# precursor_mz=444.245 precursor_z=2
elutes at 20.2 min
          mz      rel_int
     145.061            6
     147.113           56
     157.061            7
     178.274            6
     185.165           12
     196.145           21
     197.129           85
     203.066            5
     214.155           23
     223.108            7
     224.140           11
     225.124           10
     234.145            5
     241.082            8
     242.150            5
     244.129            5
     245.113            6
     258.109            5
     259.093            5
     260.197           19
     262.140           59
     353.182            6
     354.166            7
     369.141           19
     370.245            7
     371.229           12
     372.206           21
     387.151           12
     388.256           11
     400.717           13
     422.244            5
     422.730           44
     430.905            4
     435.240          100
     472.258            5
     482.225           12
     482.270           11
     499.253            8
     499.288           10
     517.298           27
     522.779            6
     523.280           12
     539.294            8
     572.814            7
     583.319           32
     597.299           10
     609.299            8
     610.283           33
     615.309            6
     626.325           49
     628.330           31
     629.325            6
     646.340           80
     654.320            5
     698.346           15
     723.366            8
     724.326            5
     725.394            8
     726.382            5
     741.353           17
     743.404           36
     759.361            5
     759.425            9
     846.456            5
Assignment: QIEEQIK
Confidence: secure
PTMs: none; Theoretical neutral mass: 886.4760 Da; Cleavages seen: 6 of 6; Neutral mass: 886.475 Da
Annotated peaks: 147.113 -> y1; 214.155 -> a2; 224.140 -> b2-18; 225.124 -> b2-17; 241.082 -> int(EE-18); 242.150 -> b2; 258.109 -> int(EQ); 259.093 -> int(EE); 260.197 -> y2; 353.182 -> b3-18; 354.166 -> b3-17; 369.141 -> int(EEQ-18); 370.245 -> y3-18; 371.229 -> y3-17; 387.151 -> int(EEQ); 388.256 -> y3; 435.240 -> prec-18(2+); 482.225 -> b4-18; 499.288 -> y4-18; 517.298 -> y4; 610.283 -> b5-18; 628.330 -> y5-18; 646.340 -> y5; 723.366 -> b6-18; 759.425 -> y6

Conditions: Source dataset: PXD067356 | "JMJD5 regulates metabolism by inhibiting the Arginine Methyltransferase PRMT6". Species listed for the study: Homo sapiens and Mus musculus. The sample: genotype: JMJD5 wild type. Proteolysis was carried out with trypsin. Instrument = Orbitrap Fusion Lumos; fragmentation = HCD.